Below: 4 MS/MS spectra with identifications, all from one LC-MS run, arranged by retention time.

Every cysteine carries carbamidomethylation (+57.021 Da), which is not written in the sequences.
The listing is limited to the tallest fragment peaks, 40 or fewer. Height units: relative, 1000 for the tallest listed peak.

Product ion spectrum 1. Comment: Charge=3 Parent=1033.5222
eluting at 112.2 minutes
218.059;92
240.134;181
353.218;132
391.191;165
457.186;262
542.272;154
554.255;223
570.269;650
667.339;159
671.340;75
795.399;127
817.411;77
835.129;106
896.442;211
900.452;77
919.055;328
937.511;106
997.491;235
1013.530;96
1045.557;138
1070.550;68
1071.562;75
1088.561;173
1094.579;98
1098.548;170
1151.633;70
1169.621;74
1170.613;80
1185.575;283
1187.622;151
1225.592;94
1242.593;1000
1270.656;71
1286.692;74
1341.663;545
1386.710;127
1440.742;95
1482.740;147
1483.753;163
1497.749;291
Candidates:
1) GCPAALPLSNLYETLGVVGSTTTQLYTDR isolated at M+1, probability 90%
Mods: only the fixed ones
Bonds covered: 16 of 28
Species: Homo sapiens
Neutral mass: 3097.545 Da (M+1 peak)
Annotation:
1242.593 y11
570.269 b6
1341.663 y12
1497.749 y14
1185.575 y10
457.186 b5
997.491 y8
554.255 y4
896.442 y7
240.134 int PAA
1098.548 y9
391.191 y3
667.339 y5
542.272 a6
353.218 int PAAL
795.399 y6
1094.579 b11
1440.742 y13
218.059 b2
671.340 y12^2

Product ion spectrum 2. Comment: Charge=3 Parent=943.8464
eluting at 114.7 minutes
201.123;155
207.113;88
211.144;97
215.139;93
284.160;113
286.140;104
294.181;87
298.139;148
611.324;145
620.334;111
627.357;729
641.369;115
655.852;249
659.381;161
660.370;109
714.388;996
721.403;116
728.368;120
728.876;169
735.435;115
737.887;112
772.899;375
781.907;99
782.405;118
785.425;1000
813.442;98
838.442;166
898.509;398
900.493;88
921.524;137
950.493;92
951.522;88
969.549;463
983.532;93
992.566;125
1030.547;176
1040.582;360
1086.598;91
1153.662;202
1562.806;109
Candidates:
1) AYPLTLGSNIGTTTTAILAALASPGNALR isolated at M+1, probability 85%
Mods: none
Bonds covered: 10 of 28
Species: Homo sapiens
Neutral mass: 2828.517 Da (M+1 peak)
Annotation:
785.425 y8
714.388 y7
627.357 y6
969.549 y10
898.509 y9
1040.582 y11
1153.662 y12
1030.547 b10
659.381 b6
641.369 b6-H2O
1562.806 b16
211.144 int PL
215.139 int LT
207.113 a2

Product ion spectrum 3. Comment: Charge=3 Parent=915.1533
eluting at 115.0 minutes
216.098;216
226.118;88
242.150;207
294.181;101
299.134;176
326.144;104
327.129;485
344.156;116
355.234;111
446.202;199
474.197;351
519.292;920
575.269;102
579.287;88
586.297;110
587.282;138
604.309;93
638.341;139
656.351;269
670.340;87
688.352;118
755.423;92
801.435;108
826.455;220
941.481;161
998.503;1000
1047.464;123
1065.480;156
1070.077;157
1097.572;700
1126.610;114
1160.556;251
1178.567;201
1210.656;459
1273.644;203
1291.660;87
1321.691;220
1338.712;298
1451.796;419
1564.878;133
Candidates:
1) QSGAFLSTSEGLILQLVGDAVHPQFK isolated at M+1, probability 90%
Mods: none
Bonds covered: 17 of 25
Species: Homo sapiens
Neutral mass: 2742.438 Da (M+1 peak)
Annotation:
998.503 y9
519.292 y4
1097.572 y10
327.129 b4-NH3
1210.656 y11
1451.796 y13
474.197 b5-NH3
1338.712 y12
656.351 y5
1160.556 b12-H2O
826.455 y7
1321.691 y12-NH3
216.098 b2
242.150 int LQ
1273.644 b13-H2O
1178.567 b12
941.481 y8
1070.077 y20^2
1065.480 b11
587.282 b6-NH3
1564.878 y14
1047.464 b11-H2O
344.156 b4
1126.610 y21^2
355.234 int ILQ
586.297 b6-H2O
326.144 b4-H2O
294.181 y2
604.309 b6
755.423 y6
226.118 int PQ
1291.660 b13

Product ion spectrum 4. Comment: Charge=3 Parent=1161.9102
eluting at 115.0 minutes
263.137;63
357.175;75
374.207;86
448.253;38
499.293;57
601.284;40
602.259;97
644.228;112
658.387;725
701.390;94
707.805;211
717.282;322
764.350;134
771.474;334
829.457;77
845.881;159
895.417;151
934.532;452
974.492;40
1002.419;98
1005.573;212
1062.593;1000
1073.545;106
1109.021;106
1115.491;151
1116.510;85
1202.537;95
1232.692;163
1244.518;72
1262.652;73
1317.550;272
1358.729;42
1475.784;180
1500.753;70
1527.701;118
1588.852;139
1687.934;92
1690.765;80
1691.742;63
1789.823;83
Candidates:
1) (+42.01)-M(+15.99)ANEGFDPSTLSDPLYVLDQAVGAYLPLTTAR, probability 90%
Mods: acetylation on the N-terminus and oxidation on M1
Bonds covered: 10 of 31
Species: Homo sapiens
Neutral mass: 3482.709 Da
Annotation:
1062.593 y10
658.387 y6
934.532 y8
771.474 y7
1005.573 y9
1475.784 y14
1232.692 y12
1588.852 y15
701.390 int PLYVLD
1687.934 y16
374.207 int PLY
357.175 int LDQ
263.137 int YV
601.284 int PSTLSD
448.253 y4

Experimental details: Sample: Homo sapiens. Sample conditions: material: lung tissue; clinical group: adjacent non-malignant lung tissue; method: nanoLC-MS/MS, Q Exactive Plus, data-dependent, label-free. Cleaved with trypsin. Note that fragmentation was by HCD.